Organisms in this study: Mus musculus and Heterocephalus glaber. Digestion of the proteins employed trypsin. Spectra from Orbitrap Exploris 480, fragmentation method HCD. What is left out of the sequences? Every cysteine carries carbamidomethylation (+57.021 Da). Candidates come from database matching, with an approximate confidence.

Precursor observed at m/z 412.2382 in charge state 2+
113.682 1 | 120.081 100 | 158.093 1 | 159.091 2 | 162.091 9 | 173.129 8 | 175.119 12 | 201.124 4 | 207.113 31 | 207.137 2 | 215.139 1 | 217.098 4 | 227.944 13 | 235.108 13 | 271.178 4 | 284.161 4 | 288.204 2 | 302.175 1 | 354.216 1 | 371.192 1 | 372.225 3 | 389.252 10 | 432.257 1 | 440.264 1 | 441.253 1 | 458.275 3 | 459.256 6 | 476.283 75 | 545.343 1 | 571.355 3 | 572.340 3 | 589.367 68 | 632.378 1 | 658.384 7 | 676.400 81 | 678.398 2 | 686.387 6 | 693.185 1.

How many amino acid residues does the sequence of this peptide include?
It contains 7 residues.

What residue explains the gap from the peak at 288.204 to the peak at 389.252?
The distance between the peaks is 101.048, which fits the residue mass of threonine (T), 101.048.

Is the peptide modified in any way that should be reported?
No, none.

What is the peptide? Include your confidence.
FSISTLR
Confidence: 0.99

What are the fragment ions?
120.081 -> immonium F; 158.093 -> y1-NH3; 173.129 -> internal-SI-CO; 175.119 -> y1; 201.124 -> internal-SI; 207.113 -> a2; 215.139 -> internal-TL; 217.098 -> b2-H2O; 235.108 -> b2; 271.178 -> y2-NH3; 288.204 -> y2; 372.225 -> y3-NH3; 389.252 -> y3; 458.275 -> y4-H2O; 459.256 -> y4-NH3; 476.283 -> y4; 571.355 -> y5-H2O; 572.340 -> y5-NH3; 589.367 -> y5; 658.384 -> y6-H2O; 676.400 -> y6

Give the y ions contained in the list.
y1, y2, y3, y4, y5 and y6.

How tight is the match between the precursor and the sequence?
The expected m/z is 412.2373, making the error +2.3 ppm.

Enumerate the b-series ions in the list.
b2.